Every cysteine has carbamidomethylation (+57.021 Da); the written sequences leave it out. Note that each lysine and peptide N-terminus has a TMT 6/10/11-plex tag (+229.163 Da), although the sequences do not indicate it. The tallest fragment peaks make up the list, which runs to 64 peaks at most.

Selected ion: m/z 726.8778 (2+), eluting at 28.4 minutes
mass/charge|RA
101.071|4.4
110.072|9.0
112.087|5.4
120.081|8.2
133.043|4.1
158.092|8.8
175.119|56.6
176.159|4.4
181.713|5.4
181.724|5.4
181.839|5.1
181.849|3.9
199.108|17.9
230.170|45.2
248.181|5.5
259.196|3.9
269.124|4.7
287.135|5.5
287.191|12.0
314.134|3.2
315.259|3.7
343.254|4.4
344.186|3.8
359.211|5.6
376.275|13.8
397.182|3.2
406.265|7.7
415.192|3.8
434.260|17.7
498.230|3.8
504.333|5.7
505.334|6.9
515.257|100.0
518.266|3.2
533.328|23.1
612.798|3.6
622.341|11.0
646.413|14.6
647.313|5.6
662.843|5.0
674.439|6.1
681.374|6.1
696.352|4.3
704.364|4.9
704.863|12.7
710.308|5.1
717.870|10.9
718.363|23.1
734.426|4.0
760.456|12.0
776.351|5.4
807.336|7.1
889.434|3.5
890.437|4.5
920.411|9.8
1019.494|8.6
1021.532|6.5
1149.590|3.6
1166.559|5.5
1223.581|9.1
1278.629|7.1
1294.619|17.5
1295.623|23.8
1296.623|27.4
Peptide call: GFVLNCTQER
Probability correct: 99%
Formula: C59[13C]4H102N17[15N]O19S | Monoisotopic mass: 1451.7394 Da | Error: +1.1 ppm | Bonds covered: 8 of 9 | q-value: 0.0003 | Source protein: Acetylornithine aminotransferase (argD, A0A6P1ZEB4) | Position in protein: 361-370 | Protein's organism: Oceanidesulfovibrio marinus | Neutral mass: 1451.741 Da | Residues whose order the peaks leave open: C6-T7
Assigned peaks: 515.257 y4-H2O+ | 175.119 y1+ | 230.170 tag ion | 533.328 b3+ | 718.363 p-NH3++ | 434.260 b2+ | 646.413 b4+ | 287.191 b1+ | 760.456 b5+ | 717.870 p-H2O++ | 158.092 y1-NH3+ | 1019.494 y8+ | 120.081 immonium F | 406.265 a2+ | 1278.629 b9+ | 807.336 y6+ | 505.334 a3+ | 1021.532 b7+ | 287.135 y2-NH3+ | 1166.559 y9+ | 112.087 immonium R-NH3 | 101.071 immonium Q | 133.043 immonium C(cam) | 259.196 a1+ | 415.192 y3-NH3+ | 1149.590 b8+

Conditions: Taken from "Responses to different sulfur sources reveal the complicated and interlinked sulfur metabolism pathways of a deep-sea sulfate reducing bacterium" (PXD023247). Source species: Oceanidesulfovibrio marinus. Conditions of this sample: run type: fraction series; strain: CS1; material: cells. Enzyme: trypsin. How were the spectra acquired? On Q Exactive Plus, using HCD.